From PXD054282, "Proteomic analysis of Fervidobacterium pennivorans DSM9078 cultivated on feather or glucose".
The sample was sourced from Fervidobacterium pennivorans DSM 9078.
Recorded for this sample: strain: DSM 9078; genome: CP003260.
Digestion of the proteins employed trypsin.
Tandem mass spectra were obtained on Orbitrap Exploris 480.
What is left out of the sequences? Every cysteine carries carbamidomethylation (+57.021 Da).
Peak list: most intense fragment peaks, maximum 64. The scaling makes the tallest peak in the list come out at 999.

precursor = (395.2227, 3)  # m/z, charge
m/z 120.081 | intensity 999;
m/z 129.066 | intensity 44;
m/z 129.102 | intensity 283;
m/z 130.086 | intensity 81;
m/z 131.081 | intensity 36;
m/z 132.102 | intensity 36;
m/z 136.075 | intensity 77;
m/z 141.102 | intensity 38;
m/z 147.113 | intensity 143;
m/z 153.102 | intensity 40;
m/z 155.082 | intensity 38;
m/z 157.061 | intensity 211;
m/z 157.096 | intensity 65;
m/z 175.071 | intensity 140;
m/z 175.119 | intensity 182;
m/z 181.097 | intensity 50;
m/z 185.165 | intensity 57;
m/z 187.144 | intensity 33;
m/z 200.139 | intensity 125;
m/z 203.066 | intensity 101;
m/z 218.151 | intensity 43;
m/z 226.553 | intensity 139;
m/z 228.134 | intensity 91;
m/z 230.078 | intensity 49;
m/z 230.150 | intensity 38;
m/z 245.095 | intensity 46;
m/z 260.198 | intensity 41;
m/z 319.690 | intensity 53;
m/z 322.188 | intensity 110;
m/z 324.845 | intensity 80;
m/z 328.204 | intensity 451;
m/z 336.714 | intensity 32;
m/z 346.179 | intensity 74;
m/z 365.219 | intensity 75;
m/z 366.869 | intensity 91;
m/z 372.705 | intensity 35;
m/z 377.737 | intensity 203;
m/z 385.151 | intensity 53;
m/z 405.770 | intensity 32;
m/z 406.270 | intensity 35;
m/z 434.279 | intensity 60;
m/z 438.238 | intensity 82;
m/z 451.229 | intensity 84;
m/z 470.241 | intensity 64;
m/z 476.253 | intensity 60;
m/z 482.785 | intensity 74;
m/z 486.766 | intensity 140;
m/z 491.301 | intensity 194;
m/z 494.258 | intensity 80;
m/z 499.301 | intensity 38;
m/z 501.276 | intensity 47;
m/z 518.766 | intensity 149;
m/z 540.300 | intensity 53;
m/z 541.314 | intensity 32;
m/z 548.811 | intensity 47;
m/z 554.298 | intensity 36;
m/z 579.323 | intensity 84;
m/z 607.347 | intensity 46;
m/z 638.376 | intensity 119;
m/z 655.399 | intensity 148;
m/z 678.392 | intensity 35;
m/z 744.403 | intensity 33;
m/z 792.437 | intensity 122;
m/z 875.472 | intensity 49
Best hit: SDNLVPNIRR
Confidence in the match: very strong
Close rivals: none
PTMs: none
Precursor mass error: -0.5 ppm
Matched intensity: 28%
Cleavages seen: 6 of 9
Source protein: Trk-type K+ transport system, membrane component (Ferpe_1952, H9UEQ8)
Position in protein: 167-176
Species: Fervidobacterium pennivorans
Ion assignments: y5 2+ = 328.204 | y6 2+ = 377.737 | y8 2+ = 491.301 | y1 = 175.119 | y5 = 655.399 | a2 = 175.071 | y5-NH3 = 638.376 | b2 = 203.066 | y8-NH3 2+ = 482.785 | y7 2+ = 434.279 | y5-NH3 2+ = 319.690 | y9-NH3 2+ = 540.300 | y9 2+ = 548.811
Probably mixed in: FPM[+15.9949]NVKEFR [z=3] - y2 = 322.188 | y3 = 451.229 | y4 = 579.323 | y5 = 678.392 | y6 = 792.437